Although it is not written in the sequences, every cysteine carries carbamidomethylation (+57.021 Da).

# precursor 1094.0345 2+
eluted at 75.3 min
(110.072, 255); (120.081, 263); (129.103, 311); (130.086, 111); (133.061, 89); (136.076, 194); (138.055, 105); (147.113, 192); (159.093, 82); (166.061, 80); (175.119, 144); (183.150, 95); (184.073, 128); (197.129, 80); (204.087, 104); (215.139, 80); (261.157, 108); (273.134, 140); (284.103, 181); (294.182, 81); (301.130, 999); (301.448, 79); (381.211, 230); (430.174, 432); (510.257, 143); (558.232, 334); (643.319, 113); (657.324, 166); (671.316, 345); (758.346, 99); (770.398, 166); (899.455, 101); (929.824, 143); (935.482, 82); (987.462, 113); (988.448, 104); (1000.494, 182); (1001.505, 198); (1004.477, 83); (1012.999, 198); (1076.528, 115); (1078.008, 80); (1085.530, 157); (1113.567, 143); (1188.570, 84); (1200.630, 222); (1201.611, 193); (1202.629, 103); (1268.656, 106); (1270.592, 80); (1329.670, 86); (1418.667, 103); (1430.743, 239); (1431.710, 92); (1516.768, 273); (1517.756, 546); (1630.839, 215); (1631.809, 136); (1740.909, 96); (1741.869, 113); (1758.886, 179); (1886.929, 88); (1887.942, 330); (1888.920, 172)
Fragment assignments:
  147.113 y1 +K
  294.182 y2 +F
  381.211 y3 +S
  510.257 y4 +E
  657.324 y5 +F
  770.398 y6 +L
  899.455 y7 +E
  1000.494 y8 +T
  1113.567 y9 +L
  1200.630 y10 +S
  1516.768 y13 +STQ
  1886.929 y16 +EQL
  301.130 b2 +YH
  430.174 b3 +E
  558.232 b4 +Q
  671.316 b5 +L
  758.346 b6 +S
  987.462 b8 +TQ
  129.103 y1-H2O
  130.086 y1-NH3
  1270.592 b11-H2O
  273.134 a2
  643.319 a5
  1085.530 precursor-NH3^2+
  197.129 int(LT-H2O)
  215.139 int(LT)
  110.072 imm(H)
  120.081 imm(F)
  136.076 imm(Y)
  1001.505 y8 isotope
Top hit: YHEQLSTQSLTELFESFK
Probability correct: 0.99
Elemental formula: C99H147N23O33
Calculated mass: 2186.0532 Da
Share of listed intensity explained: 57%
Bonds covered: 15 of 17
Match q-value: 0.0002
Observed mass: 2186.054 Da

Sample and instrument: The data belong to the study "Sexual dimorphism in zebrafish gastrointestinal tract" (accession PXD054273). The sample derives from Danio rerio. Label-free proteomics of the zebrafish gastrointestinal tract to identify proteins underlying sexual dimorphism in digestion, absorption and drug metabolism. The sample: material: gastrointestinal tract. Cleavage enzyme: trypsin. Mass spectrometer: Q Exactive HF. Fragmentation method: HCD.